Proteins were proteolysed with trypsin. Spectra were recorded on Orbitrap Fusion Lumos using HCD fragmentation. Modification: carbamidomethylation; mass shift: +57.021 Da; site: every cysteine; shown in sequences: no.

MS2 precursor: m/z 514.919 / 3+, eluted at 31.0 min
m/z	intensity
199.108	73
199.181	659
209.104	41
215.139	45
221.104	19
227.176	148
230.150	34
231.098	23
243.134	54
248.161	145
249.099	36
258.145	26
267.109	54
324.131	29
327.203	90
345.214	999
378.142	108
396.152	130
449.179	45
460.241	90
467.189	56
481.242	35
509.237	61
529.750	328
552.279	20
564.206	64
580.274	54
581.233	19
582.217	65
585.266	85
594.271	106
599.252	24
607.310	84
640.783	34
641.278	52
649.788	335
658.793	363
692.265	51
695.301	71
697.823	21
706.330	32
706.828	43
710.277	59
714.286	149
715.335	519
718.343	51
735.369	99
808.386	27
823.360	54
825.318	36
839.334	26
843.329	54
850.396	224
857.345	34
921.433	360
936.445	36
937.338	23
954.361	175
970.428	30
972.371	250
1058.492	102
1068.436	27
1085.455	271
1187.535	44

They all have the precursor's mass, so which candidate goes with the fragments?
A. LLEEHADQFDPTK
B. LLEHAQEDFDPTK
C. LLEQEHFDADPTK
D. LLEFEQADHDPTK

A, which is LLEEHADQFDPTK. Matched b and y ion counts: 16 for A, 10 for B, 8 for C and 8 for D.

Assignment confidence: 0.99
Labelled peaks:
mz,ion
345.214,y3
199.181,a2
715.335,y12++
658.793,y11++
921.433,y8
649.788,y11-H2O++
529.750,y9++
850.396,y7
227.176,b2
248.161,y2
396.152,internal EEH
378.142,internal EEH-H2O
594.271,y10++
1058.492,y9
735.369,y6
327.203,y3-H2O
460.241,y4
585.266,y10-H2O++
607.310,y5
199.108,internal PT
509.237,internal LEEH
467.189,internal EEHA
243.134,internal LE
267.109,internal EH
718.343,y6-NH3
215.139,internal LE-CO
1187.535,y10
706.828,y12-NH3++
209.104,internal HA
249.099,internal EH-H2O
936.445,b8
230.150,y2-H2O
706.330,y12-H2O++
324.131,internal HAD
808.386,b7